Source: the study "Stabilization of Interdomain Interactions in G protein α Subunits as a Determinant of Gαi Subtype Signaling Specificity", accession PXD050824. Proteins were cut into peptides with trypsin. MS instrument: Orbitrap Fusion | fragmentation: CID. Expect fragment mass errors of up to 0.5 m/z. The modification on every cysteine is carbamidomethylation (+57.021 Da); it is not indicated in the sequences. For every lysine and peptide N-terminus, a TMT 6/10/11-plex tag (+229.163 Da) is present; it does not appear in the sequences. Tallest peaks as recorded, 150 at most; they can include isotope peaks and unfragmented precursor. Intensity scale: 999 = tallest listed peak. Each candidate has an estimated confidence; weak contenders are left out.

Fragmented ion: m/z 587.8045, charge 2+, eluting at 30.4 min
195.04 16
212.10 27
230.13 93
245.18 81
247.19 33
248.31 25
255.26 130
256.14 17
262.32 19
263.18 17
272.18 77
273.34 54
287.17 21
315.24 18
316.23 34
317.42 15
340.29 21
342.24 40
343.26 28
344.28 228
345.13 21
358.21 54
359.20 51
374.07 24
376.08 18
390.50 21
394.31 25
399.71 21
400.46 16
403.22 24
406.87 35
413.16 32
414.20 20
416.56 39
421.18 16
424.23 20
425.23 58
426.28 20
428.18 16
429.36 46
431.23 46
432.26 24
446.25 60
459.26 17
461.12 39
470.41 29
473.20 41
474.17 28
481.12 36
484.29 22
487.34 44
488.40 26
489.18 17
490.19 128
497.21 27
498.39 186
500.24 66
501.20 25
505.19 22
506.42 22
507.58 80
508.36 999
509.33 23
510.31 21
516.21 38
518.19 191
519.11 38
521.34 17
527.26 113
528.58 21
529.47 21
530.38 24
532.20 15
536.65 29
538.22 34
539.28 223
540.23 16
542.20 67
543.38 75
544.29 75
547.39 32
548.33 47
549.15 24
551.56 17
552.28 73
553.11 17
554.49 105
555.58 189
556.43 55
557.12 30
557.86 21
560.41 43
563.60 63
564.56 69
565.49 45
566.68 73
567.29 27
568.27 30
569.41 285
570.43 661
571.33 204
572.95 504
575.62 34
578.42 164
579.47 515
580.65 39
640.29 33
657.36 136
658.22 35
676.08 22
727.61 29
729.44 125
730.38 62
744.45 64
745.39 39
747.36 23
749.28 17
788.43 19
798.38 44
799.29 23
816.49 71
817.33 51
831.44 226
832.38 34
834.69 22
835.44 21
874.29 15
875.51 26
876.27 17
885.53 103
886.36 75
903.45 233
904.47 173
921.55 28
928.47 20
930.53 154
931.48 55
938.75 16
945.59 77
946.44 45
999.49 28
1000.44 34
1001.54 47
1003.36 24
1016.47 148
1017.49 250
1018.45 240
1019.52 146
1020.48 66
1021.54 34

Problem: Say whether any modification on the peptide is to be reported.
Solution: No, nothing to report.

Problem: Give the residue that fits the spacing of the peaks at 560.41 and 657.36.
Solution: gap=96.95; residue=proline (P); residue mass=97.05

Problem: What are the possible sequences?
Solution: NSSPNSSPR (confidence 99%)

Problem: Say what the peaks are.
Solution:
y2-NH3	255.26
y2	272.18
a1	316.23
y3-NH3	342.24
b1	344.28
b2	431.23
y4	446.25
a3	490.19
b3	518.19
b3 iso1	519.11
y5	560.41
y6-NH3	640.29
y6	657.36
y6 iso1	658.22
b5	729.44
b5 iso1	730.38
y7	744.45
y7 iso1	745.39
b6	816.49
y8	831.44
y8 iso1	832.38
b7-H2O	885.53
b7	903.45
b7 iso1	904.47
b8	1000.44